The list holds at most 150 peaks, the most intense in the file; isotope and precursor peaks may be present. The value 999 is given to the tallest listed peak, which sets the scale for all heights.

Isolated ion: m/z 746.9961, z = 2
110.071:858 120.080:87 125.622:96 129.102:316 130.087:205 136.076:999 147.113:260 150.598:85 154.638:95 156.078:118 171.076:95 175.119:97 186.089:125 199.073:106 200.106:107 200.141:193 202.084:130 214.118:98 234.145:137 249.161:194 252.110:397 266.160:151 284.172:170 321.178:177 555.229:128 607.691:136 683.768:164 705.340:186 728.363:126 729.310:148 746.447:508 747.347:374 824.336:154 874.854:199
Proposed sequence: KLELLVQPKLLAK
Match probability: 60%
Close rivals: anything else - 40%
Measured neutral mass: 1491.978 Da
Peak assignments: {"129.102": "y1-H2O", "130.087": "y1-NH3", "147.113": "y1", "200.141": "y2-H2O"}

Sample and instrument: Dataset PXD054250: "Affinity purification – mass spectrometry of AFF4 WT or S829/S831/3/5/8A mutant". Species: Homo sapiens. Recorded for this sample: strain: HEK293T; material: cells; treatment: insulin; dose: 100 nM; time: 30 min; extract: anti-FLAG immunoprecipitation. Proteins were proteolysed with trypsin. Instrument for these spectra: Orbitrap Fusion Lumos. Fragment peaks have been charge-reduced to 1+ wherever their charge could be determined.